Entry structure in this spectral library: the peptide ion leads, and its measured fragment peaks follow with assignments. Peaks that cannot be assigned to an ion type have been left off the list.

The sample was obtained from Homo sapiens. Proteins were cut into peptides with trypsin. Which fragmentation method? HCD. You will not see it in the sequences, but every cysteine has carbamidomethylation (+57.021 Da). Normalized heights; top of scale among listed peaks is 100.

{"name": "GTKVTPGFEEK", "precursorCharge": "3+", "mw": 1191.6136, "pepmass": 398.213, "mass_to_charge": [120.082, 129.103, 130.087, 131.082, 147.113, 155.082, 177.103, 205.098, 258.146, 259.094, 269.161, 276.156, 277.120, 302.151, 334.140, 353.677, 368.231, 386.240, 387.190, 405.198, 431.194, 469.279, 487.289, 552.268, 560.237, 609.291, 706.344], "intensity": [68, 90, 24, 16, 28, 19, 21, 22, 70, 11, 10, 47, 18, 18, 13, 11, 34, 27, 66, 14, 23, 28, 38, 41, 13, 100, 46], "annotation": ["imm. F", "y1-H2O", "y1-NH3", "a2", "y1", "PG internal", "GF-CO internal", "GF internal", "y2-H2O", "EE internal", "b3-H2O", "y2", "FE internal", "PGF internal", "GFE internal", "y6(2+)", "b4-H2O", "b4", "y3-H2O", "y3", "PGFE internal", "b5-H2O", "b5", "y4", "PGFEE internal", "y5", "y6"]}
P(correct): 99%

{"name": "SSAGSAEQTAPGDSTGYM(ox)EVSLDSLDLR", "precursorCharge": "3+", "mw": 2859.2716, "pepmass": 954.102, "mass_to_charge": [136.076, 175.119, 288.203, 403.230, 590.243, 603.347, 718.301, 718.375, 801.339, 819.352, 831.459, 872.376, 890.388, 918.492, 976.950, 985.956, 1017.560, 1021.474, 1146.602, 1293.639], "intensity": [12, 11, 31, 12, 7, 22, 9, 38, 8, 9, 21, 34, 30, 88, 10, 100, 24, 11, 20, 13], "annotation": ["imm. Y", "y1", "y2", "y3", "b7", "y5", "b8", "y6", "b9-H2O", "b9", "y7", "b10-H2O", "b10", "y8", "y18-H2O(2+)", "y18(2+)", "y9", "y19(2+)", "y10", "y11"]}
P(correct): 99%